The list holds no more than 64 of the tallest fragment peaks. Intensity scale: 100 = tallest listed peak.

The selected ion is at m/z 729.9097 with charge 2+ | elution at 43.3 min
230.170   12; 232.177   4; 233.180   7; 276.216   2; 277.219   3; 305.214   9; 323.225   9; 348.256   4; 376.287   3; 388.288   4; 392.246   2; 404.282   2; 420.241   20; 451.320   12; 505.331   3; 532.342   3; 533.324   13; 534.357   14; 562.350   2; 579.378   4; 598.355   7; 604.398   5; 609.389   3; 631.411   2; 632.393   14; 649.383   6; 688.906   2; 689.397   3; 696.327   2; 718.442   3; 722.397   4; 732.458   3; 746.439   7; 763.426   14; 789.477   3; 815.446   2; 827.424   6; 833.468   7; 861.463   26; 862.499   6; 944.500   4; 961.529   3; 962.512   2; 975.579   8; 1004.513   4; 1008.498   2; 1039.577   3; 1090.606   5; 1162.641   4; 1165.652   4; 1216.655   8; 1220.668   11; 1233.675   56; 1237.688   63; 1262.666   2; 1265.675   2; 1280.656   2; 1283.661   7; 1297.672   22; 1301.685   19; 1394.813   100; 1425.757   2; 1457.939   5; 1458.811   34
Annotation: {"451.320": "y1 +K(+304.21)", "598.355": "y2 +M(+15.99)", "827.424": "y4 +ND", "1039.577": "y6 +LV", "420.241": "b1 +(+304.21)-D", "533.324": "b2 +L", "632.393": "b3 +V", "746.439": "b4 +N", "861.463": "b5 +D", "1008.498": "b6 +M(+15.99)", "534.357": "y2-CH4SO", "649.383": "y3-CH4SO", "763.426": "y4-CH4SO", "862.499": "y5-CH4SO", "975.579": "y6-CH4SO", "944.500": "b6-CH4SO", "392.246": "a1", "505.331": "a2", "604.398": "a3", "718.442": "a4", "833.468": "a5", "1458.811": "p", "305.214": "whole tag"}
Candidates: {"(+304.21)-DLVNDM(+15.99)K(+304.21)": "99%"}
Modified residues: a TMTpro tag on the N-terminus, oxidation on M6 and a TMTpro tag on K7
Formula: C50[13C]14H109N11[15N]4O20S
Precursor error: +0.2 ppm
Matched intensity: 36%
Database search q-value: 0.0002
Neutral mass: 1457.805 Da
Order taken from the database: none

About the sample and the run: Material from Rattus norvegicus was analysed. Conditions of this sample: material: hippocampus; time: aged (70 weeks old at start); tmt mix: ethanol gavage and water gavage rats; fraction: 22. The peptides result from digestion with trypsin. Run on Q Exactive HF.